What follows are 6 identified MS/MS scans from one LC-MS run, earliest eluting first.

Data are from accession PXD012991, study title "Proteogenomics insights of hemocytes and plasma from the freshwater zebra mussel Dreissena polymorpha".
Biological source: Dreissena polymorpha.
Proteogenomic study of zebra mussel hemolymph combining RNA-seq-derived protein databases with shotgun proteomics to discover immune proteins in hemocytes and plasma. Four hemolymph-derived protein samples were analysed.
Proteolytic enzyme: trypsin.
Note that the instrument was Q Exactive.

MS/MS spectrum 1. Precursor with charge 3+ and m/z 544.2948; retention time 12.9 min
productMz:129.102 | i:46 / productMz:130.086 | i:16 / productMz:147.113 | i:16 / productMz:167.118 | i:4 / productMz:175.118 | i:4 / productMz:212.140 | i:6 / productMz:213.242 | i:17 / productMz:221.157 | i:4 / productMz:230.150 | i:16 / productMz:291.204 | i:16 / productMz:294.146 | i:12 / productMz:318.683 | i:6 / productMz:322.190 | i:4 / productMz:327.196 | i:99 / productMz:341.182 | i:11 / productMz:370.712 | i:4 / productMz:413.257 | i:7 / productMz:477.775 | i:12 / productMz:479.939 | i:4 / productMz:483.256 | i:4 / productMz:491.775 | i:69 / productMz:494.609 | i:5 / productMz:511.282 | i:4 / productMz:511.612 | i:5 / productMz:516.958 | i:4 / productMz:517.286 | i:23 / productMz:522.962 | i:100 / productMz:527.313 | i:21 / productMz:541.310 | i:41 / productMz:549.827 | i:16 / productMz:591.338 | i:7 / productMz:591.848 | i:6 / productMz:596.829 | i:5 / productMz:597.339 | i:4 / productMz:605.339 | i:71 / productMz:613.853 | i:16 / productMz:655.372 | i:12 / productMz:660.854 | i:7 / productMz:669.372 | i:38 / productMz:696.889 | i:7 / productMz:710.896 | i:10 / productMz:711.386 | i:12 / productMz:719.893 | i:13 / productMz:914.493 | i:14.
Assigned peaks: 147.113 = y1 | 294.146 = y2 | 221.157 = b3^2+ | 327.196 = b5^2+ | 370.712 = b6^2+ | 491.775 = b8^2+ | 541.310 = b9^2+ | 605.339 = b10^2+ | 669.372 = b11^2+ | 129.102 = y1-H2O | 130.086 = y1-NH3 | 230.150 = y2-CH4SO | 914.493 = y8-CH4SO | 318.683 = b5-NH3^2+ | 596.829 = b10-NH3^2+ | 660.854 = b11-NH3^2+ | 522.962 = prec-CH4SO^3+ | 341.182 = int(KPD)
Candidates, best first:
* RRKPDSIEVQQM(+15.99)K, 0.99
Formula: C67H119N23O22S; Order not shown by the fragments: R1-K3, P4-D5, I7-E8

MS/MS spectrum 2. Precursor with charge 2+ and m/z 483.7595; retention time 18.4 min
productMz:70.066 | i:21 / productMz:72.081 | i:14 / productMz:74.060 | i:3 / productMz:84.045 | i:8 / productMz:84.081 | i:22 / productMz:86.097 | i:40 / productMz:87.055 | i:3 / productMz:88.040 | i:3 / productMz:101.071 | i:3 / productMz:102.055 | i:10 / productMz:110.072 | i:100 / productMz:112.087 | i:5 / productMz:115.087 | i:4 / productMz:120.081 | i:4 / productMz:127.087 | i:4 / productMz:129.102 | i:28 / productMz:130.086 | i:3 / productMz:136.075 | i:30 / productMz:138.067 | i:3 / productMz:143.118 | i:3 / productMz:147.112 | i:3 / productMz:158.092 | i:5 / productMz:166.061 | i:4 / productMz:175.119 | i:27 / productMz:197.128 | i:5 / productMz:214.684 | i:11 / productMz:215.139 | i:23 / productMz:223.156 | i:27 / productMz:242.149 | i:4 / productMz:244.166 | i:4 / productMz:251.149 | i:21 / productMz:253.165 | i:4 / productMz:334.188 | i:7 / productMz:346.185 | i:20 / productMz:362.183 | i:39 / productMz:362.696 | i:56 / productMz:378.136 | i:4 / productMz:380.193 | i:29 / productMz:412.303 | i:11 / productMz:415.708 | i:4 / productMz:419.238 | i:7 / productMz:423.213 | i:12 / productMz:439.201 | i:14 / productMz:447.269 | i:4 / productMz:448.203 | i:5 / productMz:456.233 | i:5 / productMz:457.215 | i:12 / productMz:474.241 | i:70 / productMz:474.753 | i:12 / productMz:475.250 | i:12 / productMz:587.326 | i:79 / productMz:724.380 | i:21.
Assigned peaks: 175.119 = y1 | 346.185 = y3 | 474.241 = y4 | 587.326 = y5 | 724.380 = y6 | 362.696 = y6^2+ | 419.238 = y7^2+ | 380.193 = b3 | 158.092 = y1-NH3 | 456.233 = y4-H2O | 457.215 = y4-NH3 | 362.183 = b3-H2O | 102.055 = a1 | 215.139 = a2 | 474.753 = prec-H2O^2+ | 475.250 = prec-NH3^2+ | 223.156 = int(LH-CO) | 242.149 = int(IQ) | 251.149 = int(LH) | 84.045 = imm(E-H2O) | 86.097 = imm(L/I) | 87.055 = imm(N) | 101.071 = imm(Q) | 110.072 = imm(H) | 112.087 = imm(R-NH3)
Candidates, best first:
* ELHIQGNR, 0.99
Formula: C40H67N15O13; Order not shown by the fragments: G6-N7

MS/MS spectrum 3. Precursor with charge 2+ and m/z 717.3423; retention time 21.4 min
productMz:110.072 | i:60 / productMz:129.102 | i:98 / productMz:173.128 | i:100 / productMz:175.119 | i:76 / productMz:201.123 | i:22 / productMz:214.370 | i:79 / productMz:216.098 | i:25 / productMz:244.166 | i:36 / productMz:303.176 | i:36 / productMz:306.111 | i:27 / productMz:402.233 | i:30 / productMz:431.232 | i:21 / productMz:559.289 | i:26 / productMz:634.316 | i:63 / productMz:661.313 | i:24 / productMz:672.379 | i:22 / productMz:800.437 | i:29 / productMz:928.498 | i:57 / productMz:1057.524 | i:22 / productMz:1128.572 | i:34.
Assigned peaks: 175.119 = y1 | 303.176 = y2 | 431.232 = y3 | 559.289 = y4 | 672.379 = y5 | 800.437 = y6 | 928.498 = y7 | 1057.524 = y8 | 1128.572 = y9 | 306.111 = b3
Candidates, best first:
* ASM(+15.99)AEQQLQQQR, 0.99
Formula: C56H96N20O22S; Order not shown by the fragments: A1-M3

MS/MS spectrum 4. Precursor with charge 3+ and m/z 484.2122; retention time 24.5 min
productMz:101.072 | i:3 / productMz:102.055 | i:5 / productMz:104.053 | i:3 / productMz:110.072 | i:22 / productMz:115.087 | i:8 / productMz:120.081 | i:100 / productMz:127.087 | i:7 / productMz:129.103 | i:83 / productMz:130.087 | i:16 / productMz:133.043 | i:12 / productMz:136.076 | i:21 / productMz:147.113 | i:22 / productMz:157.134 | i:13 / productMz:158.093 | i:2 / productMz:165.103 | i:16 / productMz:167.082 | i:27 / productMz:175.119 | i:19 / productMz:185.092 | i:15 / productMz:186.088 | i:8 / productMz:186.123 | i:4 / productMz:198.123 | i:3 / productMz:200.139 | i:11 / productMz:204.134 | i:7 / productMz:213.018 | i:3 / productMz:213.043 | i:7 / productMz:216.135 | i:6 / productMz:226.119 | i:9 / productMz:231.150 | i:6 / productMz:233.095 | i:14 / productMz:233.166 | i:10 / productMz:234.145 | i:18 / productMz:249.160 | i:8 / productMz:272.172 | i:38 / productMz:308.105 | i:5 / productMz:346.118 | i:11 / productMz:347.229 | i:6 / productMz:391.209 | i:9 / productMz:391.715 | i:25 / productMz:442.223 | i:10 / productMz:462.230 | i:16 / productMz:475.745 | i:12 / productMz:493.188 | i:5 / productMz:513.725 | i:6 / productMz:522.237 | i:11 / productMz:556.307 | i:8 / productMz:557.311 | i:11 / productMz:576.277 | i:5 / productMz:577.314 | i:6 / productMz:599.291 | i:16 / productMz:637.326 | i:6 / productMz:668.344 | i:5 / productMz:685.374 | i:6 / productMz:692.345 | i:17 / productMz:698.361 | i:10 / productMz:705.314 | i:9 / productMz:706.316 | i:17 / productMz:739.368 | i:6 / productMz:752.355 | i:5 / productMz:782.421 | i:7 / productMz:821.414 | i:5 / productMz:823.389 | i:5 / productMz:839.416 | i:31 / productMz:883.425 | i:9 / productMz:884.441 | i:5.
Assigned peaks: 147.113 = y1 | 204.134 = y2 | 462.230 = y5 | 599.291 = y6 | 698.361 = y7 | 442.223 = y9^2+ | 522.237 = y10^2+ | 129.103 = y1-H2O | 130.087 = y1-NH3 | 186.123 = y2-H2O | 513.725 = y10-NH3^2+ | 102.055 = a1 | 233.095 = a2 | 346.118 = int(C(+57.02)GQ) | 493.188 = int(FC(+57.02)GQ) | 101.072 = imm(Q) | 104.053 = imm(M) | 110.072 = imm(H) | 120.081 = imm(F) | 133.043 = imm(C(cam))
Candidates, best first:
* EMFC(+57.02)GQVHSGNGK, 0.99
Formula: C59H91N19O20S2; Order not shown by the fragments: E1-F3, G5-Q6, S9-N11

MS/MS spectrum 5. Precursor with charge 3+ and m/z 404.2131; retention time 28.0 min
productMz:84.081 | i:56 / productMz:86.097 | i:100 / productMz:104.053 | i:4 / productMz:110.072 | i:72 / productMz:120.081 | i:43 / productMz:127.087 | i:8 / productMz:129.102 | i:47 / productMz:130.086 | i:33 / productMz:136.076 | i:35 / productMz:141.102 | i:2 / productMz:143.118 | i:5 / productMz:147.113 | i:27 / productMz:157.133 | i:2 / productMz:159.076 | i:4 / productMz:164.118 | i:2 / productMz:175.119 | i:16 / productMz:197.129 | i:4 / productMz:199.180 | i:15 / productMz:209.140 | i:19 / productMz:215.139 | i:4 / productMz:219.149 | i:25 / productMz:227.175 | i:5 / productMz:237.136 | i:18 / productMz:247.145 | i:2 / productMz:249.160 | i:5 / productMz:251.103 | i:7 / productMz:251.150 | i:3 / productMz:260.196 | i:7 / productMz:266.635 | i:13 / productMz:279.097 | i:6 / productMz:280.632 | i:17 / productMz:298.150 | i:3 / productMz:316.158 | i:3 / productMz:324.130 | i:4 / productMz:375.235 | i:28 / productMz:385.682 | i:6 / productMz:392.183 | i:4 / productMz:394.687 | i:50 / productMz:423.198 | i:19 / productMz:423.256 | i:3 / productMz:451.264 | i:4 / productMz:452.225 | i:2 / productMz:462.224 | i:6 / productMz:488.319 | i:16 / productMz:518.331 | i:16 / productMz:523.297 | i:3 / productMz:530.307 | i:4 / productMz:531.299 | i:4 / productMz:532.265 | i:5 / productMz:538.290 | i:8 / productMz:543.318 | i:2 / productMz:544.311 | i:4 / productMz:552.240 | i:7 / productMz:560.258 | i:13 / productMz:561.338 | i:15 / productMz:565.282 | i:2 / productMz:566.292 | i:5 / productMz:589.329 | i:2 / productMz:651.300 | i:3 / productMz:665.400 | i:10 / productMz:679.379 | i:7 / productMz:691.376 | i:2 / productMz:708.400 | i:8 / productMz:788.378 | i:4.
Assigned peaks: 147.113 = y1 | 260.196 = y2 | 423.256 = y3 | 538.290 = y4 | 452.225 = y7^2+ | 237.136 = b2 | 423.198 = b4 | 560.258 = b5 | 280.632 = b5^2+ | 788.378 = b7 | 394.687 = b7^2+ | 129.102 = y1-H2O | 130.086 = y1-NH3 | 385.682 = b7-H2O^2+ | 209.140 = a2 | 532.265 = a5 | 251.103 = int(DY-CO) | 251.150 = int(HI) | 279.097 = int(DY) | 324.130 = int(ADH) | 392.183 = int(IDY) | 84.081 = imm(K-NH3) | 86.097 = imm(L/I) | 110.072 = imm(H) | 136.076 = imm(Y)
Candidates, best first:
* HVADHIDYIK, 0.99
Formula: C55H83N15O16; Order not shown by the fragments: H1-V2

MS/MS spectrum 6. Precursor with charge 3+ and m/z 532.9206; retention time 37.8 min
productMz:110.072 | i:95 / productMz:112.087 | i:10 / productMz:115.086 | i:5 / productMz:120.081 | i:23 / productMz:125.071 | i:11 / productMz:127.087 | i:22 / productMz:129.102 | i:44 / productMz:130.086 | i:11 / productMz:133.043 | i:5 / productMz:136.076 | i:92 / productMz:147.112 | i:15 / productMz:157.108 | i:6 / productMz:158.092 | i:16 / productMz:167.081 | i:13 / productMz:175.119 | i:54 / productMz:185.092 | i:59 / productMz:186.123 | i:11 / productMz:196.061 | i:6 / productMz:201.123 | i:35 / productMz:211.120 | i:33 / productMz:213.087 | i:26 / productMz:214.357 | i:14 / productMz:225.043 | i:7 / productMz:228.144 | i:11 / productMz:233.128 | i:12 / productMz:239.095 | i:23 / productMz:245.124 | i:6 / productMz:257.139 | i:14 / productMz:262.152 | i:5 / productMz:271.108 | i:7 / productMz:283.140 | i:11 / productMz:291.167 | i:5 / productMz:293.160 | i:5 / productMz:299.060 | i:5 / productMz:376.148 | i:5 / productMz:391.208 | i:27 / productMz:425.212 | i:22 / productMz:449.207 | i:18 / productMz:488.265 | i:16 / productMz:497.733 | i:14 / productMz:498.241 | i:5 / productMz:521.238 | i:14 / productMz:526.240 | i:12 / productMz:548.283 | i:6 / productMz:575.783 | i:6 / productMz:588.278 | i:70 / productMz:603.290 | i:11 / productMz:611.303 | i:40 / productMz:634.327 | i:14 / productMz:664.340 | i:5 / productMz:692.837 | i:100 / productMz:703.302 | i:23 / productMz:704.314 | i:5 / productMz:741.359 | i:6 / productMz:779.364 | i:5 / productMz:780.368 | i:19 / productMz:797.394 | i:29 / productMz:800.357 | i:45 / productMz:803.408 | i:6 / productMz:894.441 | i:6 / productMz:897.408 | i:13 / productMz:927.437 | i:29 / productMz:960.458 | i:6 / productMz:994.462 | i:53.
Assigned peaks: 175.119 = y1 | 262.152 = y2 | 425.212 = y3 | 588.278 = y4 | 703.302 = y5 | 800.357 = y6 | 897.408 = y7 | 449.207 = y7^2+ | 994.462 = y8 | 497.733 = y8^2+ | 575.783 = y9^2+ | 611.303 = y10^2+ | 692.837 = y11^2+ | 741.359 = y12^2+ | 213.087 = b2 | 376.148 = b3 | 603.290 = b5 | 797.394 = b7 | 894.441 = b8 | 157.108 = y1-H2O | 158.092 = y1-NH3 | 245.124 = y2-NH3 | 780.368 = b7-NH3 | 185.092 = a2 | 228.144 = int(AR) | 391.208 = int(YAR) | 112.087 = imm(R-NH3) | 136.076 = imm(Y)
Candidates, best first:
* DPYARPPPDYYSR, 0.99
Formula: C73H101N19O22; Order not shown by the fragments: none